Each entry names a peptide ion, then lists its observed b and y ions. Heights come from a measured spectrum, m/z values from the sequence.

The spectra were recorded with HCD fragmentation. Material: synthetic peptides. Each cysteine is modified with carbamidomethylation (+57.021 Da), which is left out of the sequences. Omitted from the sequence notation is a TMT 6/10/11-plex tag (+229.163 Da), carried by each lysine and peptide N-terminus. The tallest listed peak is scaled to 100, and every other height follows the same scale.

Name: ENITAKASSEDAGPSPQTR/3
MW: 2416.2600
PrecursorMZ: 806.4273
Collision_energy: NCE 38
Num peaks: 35
175.119 31 y1
276.167 6 y2
359.213 29 b1
404.225 2 y3
473.256 33 b2
501.278 16 y4
558.345 50 b6++
586.340 19 b3
588.310 3 y5
593.863 23 b7++
637.379 13 b8++
680.895 5 b9++
685.363 13 y6
687.387 15 b4
742.384 21 y7
745.417 15 b10++
758.425 13 b5
802.930 100 b11++
813.421 99 y8
830.429 6 y14++
838.449 19 b12++
865.947 9 y15++
866.960 42 b13++
915.486 4 b14++
916.471 19 y16++
928.448 15 y9
959.002 17 b15++
973.013 5 y17++
1030.035 9 y18++
1057.491 5 y10
1071.558 3 b17++
1122.081 9 b18++
1144.523 8 y11
1231.555 13 y12
1302.592 11 y13

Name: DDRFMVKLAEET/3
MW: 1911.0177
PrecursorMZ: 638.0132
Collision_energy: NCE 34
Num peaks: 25
120.066 31 y1
249.108 8 y2
308.666 53 b3++
345.197 100 b1
378.151 3 y3
382.200 8 b4++
447.721 14 b5++
449.188 2 y4
460.224 49 b2
497.255 7 b6++
575.323 2 y8++
675.884 17 b7++
726.908 42 y10++
732.426 7 b8++
763.394 3 b4
767.944 12 b9++
784.421 81 y11++
832.466 14 b10++
894.434 3 b5
896.987 7 b11++
919.530 10 y6
993.503 7 b6
1018.598 3 y7
1149.639 3 y8
1296.707 5 y9

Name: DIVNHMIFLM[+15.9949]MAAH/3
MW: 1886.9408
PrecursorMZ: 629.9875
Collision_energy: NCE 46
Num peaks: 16
156.077 80 y1
227.114 16 y2
298.151 7 y3
345.197 42 b1
404.729 57 b5++
458.281 42 b2
470.250 23 b6++
475.235 1 y8++
526.792 13 b7++
557.350 41 b3
576.227 1 y5
600.326 5 b8++
671.393 100 b4
772.383 2 y13++
808.451 7 b5
939.492 2 b6